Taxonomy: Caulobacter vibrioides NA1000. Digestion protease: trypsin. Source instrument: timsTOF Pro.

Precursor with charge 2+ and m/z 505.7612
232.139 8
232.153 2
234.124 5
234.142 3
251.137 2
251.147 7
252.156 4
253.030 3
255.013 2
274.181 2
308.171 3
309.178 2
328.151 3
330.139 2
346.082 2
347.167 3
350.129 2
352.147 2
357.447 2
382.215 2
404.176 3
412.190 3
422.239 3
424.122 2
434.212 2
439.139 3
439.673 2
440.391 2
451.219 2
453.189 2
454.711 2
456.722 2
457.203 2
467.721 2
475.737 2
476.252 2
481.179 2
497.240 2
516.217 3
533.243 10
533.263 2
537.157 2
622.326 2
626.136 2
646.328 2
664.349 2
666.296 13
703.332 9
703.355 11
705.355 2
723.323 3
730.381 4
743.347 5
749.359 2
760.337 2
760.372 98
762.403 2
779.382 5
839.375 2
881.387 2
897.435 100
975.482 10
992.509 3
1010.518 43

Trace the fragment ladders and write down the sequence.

Precursor record: m/z 505.7612 | charge 2+ | neutral mass 1009.508 Da.

Here is the y series, read from the C-terminus and starting from water plus a proton (19.018):
y2 232.139: +213.121 = possibly G + R, or N + V (order not shown)
y3 347.167: +115.028 = D
y4 533.243: +186.076 = W
y5 646.328: +113.085 = L/I
y6 703.355: +57.027 = G
y7 760.372: +57.017 = G
y8 897.435: +137.063 = H
Taking the last y ion from MH+ leaves 113.08 = L/I

Start at 1.007 (a proton) and follow the b series from the N-terminus:
b2 251.147: +250.140 = possibly H + L/I (order not shown)
b3 308.171: +57.024 = G
b 664.349: +356.178 = an unassigned stretch
b 779.382: +115.033 = D
Taking water and the last b ion from MH+ leaves 213.12 = possibly G + R, or N + V (order not shown)

So far the sequence reads LHGGLWD[gap 213.121], with masses in place of the unread parts. L = Leu or Ile.

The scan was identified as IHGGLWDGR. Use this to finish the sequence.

213.121: GR, 213.123 by calculation
The whole peptide comes to 1009.509 Da, against 1009.508 measured.

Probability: 99%
What each peak is: 232.139 y2+ | 251.147 b2+ | 308.171 b3+ | 330.139 y3-NH3+ | 347.167 y3+ | 497.240 precursor-NH3++ | 516.217 y4-NH3+ | 533.243 y4+ | 646.328 y5+ | 664.349 b6+ | 703.355 y6+ | 743.347 y7-NH3+ | 760.372 y7+ | 779.382 b7+ | 897.435 y8+ | 1010.518 precursor+